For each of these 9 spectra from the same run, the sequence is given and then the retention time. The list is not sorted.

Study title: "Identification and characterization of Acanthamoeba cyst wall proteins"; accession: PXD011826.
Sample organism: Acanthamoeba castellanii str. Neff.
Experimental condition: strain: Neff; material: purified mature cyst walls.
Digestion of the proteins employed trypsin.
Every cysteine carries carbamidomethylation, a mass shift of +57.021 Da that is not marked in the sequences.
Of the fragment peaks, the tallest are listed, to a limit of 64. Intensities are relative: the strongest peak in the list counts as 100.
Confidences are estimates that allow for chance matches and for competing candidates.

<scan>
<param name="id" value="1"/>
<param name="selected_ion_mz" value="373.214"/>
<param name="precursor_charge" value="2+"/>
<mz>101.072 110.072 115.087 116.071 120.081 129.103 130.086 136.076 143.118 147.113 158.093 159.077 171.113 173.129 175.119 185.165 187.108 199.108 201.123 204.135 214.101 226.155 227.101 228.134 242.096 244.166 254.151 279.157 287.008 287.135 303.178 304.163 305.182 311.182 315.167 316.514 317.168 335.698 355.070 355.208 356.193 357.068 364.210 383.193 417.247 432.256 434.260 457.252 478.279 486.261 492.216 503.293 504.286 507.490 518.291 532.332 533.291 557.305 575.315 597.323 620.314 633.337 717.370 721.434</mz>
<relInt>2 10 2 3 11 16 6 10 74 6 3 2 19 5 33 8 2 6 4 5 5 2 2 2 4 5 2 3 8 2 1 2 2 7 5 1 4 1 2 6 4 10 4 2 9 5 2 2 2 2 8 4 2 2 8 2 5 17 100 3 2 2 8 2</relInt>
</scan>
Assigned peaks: 575.315 [y5] | 143.118 [a2] | 175.119 [y1] | 171.113 [b2] | 557.305 [y5-H2O] | 417.247 [y3] | 518.291 [y4] | 364.210 [precursor-H2O^2] | 158.093 [y1-NH3] | 279.157 [y5-H2O^2] | 287.135 [y2-NH3] | 228.134 [b3] | 304.163 [y2] | 159.077 [int GT] | 335.698 [y6-H2O^2]
Candidates, best first:
1) GLGTLER: 95%
Recorded at 18.1 min

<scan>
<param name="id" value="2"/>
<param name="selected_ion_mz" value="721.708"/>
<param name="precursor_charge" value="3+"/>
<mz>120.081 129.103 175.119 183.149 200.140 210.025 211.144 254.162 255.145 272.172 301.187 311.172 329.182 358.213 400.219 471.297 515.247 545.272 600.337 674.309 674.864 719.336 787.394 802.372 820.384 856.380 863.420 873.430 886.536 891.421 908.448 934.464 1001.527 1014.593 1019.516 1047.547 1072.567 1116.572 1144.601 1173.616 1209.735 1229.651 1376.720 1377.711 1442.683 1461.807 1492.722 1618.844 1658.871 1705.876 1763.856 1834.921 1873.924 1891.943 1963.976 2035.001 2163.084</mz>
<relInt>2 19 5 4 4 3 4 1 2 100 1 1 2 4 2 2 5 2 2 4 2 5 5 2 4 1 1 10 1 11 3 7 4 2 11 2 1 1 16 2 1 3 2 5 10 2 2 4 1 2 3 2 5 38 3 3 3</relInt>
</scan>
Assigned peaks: 272.172 [y2] | 1891.943 [b18] | 1144.601 [y10] | 1019.516 [b10] | 891.421 [b9] | 934.464 [y8] | 175.119 [y1] | 719.336 [b7] | 515.247 [b5] | 787.394 [y7] | 1873.924 [b18-H2O] | 358.213 [int PLF] | 674.309 [y6] | 211.144 [int PL] | 820.384 [b8] | 183.149 [int PL-CO] | 1618.844 [b15] | 200.140 [b2] | 2035.001 [y19] | 1229.651 [b12] | 1963.976 [y18] | 329.182 [b3] | 1376.720 [b13] | 600.337 [int PLFLE] | 1047.547 [y9] | 120.081 [imm. F] | 255.145 [y2-NH3] | 545.272 [y5] | 1705.876 [b16] | 400.219 [b4] | 1834.921 [y17] | 471.297 [int PLFL] | 802.372 [b8-H2O] | 863.420 [a9] | 1116.572 [b11] | 254.162 [y2-H2O] | 311.172 [b3-H2O] | 301.187 [a3]
Candidates, best first:
1) KAEADGFTAKPLFLESADPR: 99%
Recorded at 27.2 min

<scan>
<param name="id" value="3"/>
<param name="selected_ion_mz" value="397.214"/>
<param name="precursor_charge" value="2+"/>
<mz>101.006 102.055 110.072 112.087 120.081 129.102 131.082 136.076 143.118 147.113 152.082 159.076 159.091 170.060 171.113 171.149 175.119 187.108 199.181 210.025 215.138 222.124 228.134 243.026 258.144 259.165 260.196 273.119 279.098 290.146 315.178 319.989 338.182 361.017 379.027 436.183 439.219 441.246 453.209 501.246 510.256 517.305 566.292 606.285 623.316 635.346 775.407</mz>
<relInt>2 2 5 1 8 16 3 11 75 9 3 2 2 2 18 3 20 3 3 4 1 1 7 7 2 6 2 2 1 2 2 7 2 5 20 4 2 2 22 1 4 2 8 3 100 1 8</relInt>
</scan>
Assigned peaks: 623.316 [y5] | 143.118 [a2] | 453.209 [y3] | 175.119 [y1] | 171.113 [b2] | 136.076 [imm. Y] | 566.292 [y4] | 228.134 [b3] | 436.183 [y3-NH3] | 606.285 [y5-NH3] | 290.146 [y2] | 273.119 [y2-NH3] | 279.098 [int YD] | 112.087 [imm. R-NH3]
Candidates, best first:
1) GLGLYDR: 99%
Recorded at 20.7 min

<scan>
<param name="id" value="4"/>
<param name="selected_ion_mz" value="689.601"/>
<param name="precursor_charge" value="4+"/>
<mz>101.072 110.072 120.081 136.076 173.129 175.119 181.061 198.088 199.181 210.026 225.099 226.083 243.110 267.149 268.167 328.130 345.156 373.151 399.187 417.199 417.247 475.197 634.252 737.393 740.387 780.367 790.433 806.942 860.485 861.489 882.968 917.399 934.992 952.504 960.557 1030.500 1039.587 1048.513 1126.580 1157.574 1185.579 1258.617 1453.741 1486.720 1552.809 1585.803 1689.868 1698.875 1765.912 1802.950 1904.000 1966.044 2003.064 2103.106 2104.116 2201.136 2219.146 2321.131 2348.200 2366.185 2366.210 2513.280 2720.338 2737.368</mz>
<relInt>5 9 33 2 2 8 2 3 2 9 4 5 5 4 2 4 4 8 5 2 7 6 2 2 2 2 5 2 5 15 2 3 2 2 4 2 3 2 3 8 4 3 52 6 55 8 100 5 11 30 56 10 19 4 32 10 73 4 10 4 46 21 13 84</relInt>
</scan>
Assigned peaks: 1689.868 [y15] | 2219.146 [y20] | 1904.000 [y17] | 1552.809 [y14] | 1453.741 [y13] | 2366.210 [y21] | 120.081 [imm. F] | 2104.116 [y19] | 1802.950 [y16] | 2513.280 [y22] | 2003.064 [y18] | 2201.136 [y20-H2O] | 2348.200 [y21-H2O] | 110.072 [imm. H] | 175.119 [y1] | 373.151 [b3-NH3] | 417.247 [y3] | 226.083 [b2-NH3] | 101.072 [a1] | 243.110 [b2] | 2321.131 [b21-H2O] | 1185.579 [b10-H2O] | 225.099 [b2-H2O] | 1126.580 [y10] | 268.167 [int GPL] | 417.199 [int DTVT] | 740.387 [y20^3] | 1048.513 [b9-H2O] | 952.504 [y17^2]
Candidates, best first:
1) QNFFDTVTLHVGNRPGPLTEDIER: 99%
Recorded at 31.6 min

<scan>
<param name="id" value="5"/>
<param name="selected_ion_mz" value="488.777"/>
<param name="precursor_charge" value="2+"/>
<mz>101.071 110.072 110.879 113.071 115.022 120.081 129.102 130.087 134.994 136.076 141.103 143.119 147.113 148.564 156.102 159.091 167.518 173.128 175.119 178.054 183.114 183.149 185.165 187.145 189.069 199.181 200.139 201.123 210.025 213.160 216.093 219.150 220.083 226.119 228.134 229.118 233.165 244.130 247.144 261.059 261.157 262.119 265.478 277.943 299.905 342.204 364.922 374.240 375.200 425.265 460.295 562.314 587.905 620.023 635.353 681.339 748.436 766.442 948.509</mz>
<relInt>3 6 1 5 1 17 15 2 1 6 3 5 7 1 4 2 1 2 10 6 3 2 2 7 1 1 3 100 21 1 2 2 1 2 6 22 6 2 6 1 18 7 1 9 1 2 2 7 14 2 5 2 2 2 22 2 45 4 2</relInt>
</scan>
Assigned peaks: 201.123 [a2] | 748.436 [y6] | 635.353 [y5] | 229.118 [b2] | 261.157 [y2] | 120.081 [imm. F] | 129.102 [y1-H2O] | 375.200 [int LFN] | 147.113 [y1] | 374.240 [y3] | 262.119 [int FN] | 228.134 [int NI] | 200.139 [int NI-CO] | 130.087 [y1-NH3] | 342.204 [b3] | 244.130 [y2-NH3]
Candidates, best first:
1) DILFNINK: 98%
Recorded at 28.9 min

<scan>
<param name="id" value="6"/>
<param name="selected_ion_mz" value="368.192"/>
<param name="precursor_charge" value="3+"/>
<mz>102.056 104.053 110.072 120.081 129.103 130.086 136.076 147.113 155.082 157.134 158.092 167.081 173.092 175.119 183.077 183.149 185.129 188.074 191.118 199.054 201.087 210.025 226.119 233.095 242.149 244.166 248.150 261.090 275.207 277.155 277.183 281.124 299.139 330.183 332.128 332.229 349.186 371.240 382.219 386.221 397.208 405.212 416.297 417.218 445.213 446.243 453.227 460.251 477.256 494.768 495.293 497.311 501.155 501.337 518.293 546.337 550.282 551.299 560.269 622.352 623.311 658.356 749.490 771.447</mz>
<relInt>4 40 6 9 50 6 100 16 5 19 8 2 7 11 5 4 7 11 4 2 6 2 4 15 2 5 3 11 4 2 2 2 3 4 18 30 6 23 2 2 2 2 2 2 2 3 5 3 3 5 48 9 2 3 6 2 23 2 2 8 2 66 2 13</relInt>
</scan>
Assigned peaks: 136.076 [imm. Y] | 658.356 [y5] | 129.103 [y1-H2O] | 495.293 [y4] | 104.053 [imm. M] | 332.229 [y3] | 157.134 [int AL-CO] | 332.128 [b3] | 147.113 [y1] | 233.095 [a2] | 771.447 [y6] | 261.090 [b2] | 173.092 [int EA-CO] | 185.129 [int AL] | 201.087 [int EA] | 130.086 [y1-NH3] | 349.186 [int YGK] | 183.077 [int EA-H2O] | 275.207 [y2] | 102.056 [imm. E] | 477.256 [y8-H2O^2] | 248.150 [y4^2] | 417.218 [a4] | 277.155 [int LY] | 445.213 [b4] | 386.221 [y6^2]
Candidates, best first:
1) MEALYYGKK: 99%
Recorded at 18.2 min

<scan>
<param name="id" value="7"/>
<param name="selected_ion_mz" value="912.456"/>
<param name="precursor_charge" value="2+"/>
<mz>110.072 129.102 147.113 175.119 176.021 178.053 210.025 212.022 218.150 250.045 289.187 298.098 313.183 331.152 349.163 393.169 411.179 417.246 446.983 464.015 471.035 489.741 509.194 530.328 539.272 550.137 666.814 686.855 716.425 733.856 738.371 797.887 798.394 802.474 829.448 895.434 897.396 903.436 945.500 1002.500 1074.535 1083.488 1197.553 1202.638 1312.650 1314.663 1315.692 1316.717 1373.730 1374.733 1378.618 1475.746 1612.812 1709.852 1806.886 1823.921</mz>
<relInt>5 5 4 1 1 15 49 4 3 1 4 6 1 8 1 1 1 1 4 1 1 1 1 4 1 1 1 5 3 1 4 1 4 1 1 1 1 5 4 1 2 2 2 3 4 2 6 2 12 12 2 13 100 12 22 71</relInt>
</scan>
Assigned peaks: 1612.812 [y14] | 1475.746 [y13] | 1709.852 [y15] | 331.152 [b3-H2O] | 298.098 [int HC] | 110.072 [imm. H] | 129.102 [y1-H2O] | 289.187 [y3] | 738.371 [y13^2] | 945.500 [y9] | 530.328 [y5] | 147.113 [y1] | 798.394 [y14-NH3^2] | 1202.638 [y11] | 716.425 [y7] | 218.150 [y2] | 1074.535 [y10] | 539.272 [int HCLK] | 411.179 [int HCL] | 509.194 [b4] | 417.246 [y4] | 349.163 [b3]
Candidates, best first:
1) NPHCLKENDSVLQAAK: 99%
Recorded at 17.1 min

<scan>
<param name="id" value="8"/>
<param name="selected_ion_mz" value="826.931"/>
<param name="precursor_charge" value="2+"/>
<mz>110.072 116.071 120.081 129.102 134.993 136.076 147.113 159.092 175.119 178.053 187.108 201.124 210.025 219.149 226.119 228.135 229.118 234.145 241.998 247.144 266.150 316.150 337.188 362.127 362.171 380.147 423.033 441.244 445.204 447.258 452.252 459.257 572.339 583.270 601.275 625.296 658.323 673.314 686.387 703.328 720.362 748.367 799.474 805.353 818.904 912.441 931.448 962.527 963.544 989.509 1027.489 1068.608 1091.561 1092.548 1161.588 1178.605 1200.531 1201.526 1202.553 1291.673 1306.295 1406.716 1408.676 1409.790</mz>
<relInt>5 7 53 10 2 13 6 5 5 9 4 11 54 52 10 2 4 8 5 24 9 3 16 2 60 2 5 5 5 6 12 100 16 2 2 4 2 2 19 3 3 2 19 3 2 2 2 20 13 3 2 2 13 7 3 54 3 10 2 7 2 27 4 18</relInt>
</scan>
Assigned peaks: 459.257 [y4] | 362.171 [b3] | 1178.605 [y10] | 120.081 [imm. F] | 219.149 [a2] | 1406.716 [y12] | 247.144 [b2] | 962.527 [y8] | 799.474 [y7] | 686.387 [y6] | 572.339 [y5] | 136.076 [imm. Y] | 1091.561 [y9] | 201.124 [int IS] | 129.102 [y1-H2O] | 226.119 [int PQ] | 234.145 [y2] | 1291.673 [b11] | 147.113 [y1] | 441.244 [y4-H2O] | 229.118 [int DI] | 1161.588 [y10-NH3] | 316.150 [int DIS] | 380.147 [int SEY] | 228.135 [int LN] | 673.314 [b6-H2O]
Candidates, best first:
1) FVDISEYLNLPQSK: 99%
Recorded at 34.5 min

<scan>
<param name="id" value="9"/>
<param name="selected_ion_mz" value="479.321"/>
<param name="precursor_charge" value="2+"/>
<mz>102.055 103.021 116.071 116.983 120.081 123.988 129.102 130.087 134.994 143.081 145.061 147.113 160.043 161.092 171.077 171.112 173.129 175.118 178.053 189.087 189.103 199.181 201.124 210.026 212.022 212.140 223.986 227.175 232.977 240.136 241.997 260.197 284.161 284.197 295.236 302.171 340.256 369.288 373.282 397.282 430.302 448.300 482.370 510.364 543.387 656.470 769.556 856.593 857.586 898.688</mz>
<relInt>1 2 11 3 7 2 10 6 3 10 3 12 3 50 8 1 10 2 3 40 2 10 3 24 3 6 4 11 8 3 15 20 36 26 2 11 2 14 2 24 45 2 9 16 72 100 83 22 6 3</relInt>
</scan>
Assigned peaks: 656.470 [y6] | 769.556 [y7] | 543.387 [y5] | 161.092 [a2] | 430.302 [y4] | 189.087 [b2] | 284.161 [b3-H2O] | 284.197 [int LIG] | 397.282 [int LLIG] | 856.593 [y8] | 260.197 [y2] | 147.113 [y1] | 227.175 [int LL] | 302.171 [b3] | 199.181 [int LL-CO] | 173.129 [int SL-CO] | 129.102 [y1-H2O] | 171.077 [b2-H2O] | 130.087 [y1-NH3] | 201.124 [int SL] | 373.282 [y3] | 171.112 [int IG]
Candidates, best first:
1) TSLLIGLLK: 99%
Recorded at 35.1 min